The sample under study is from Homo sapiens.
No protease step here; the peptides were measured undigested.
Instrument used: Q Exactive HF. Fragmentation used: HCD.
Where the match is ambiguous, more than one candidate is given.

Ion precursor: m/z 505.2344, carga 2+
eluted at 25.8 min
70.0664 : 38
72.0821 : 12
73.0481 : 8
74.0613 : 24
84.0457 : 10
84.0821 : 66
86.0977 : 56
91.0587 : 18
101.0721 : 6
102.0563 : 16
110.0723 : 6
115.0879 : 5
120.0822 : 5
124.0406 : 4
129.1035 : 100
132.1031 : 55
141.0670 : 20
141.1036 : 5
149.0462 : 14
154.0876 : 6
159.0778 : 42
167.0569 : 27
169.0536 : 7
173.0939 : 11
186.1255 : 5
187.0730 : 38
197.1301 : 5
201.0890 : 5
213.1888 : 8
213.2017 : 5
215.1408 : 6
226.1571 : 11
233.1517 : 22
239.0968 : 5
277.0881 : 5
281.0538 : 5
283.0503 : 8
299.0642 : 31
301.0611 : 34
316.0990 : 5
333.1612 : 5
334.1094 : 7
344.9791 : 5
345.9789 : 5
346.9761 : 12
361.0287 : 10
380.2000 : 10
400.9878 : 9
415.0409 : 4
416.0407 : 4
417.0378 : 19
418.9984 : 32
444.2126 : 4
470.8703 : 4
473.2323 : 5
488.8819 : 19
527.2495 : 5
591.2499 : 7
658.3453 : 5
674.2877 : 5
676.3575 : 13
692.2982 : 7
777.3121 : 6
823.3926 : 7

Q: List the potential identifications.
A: GEM[+15.9949]GKEETL
P(correct): 0.99

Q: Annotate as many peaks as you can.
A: 84.0821 [imm. K-NH3], 86.0977 [imm. L/I], 132.1031 [y1], 159.0778 [a2], 187.0730 [b2], 74.0613 [imm. T], 233.1517 [y2], 102.0563 [imm. E], 676.3575 [y6], 84.0457 [imm. E-H2O], 823.3926 [y7], 334.1094 [b3], 215.1408 [y2-H2O], 777.3121 [b7], 316.0990 [b3-H2O], 473.2323 [y4-H2O], 333.1612 [internal-M[+15.9949]GK], 658.3453 [y6-H2O], 444.2126 [internal-GKEE]

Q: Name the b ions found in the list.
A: b2, b3 and b7.

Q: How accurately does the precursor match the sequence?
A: Since the calculated m/z is 505.2290, the error works out to +10.8 ppm.

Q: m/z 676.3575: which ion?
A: The annotation at m/z 676.3575 is y6, which stands for the last 6 residues (GKEETL), charge 1+.

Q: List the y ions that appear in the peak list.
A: y1, y2, y6 and y7.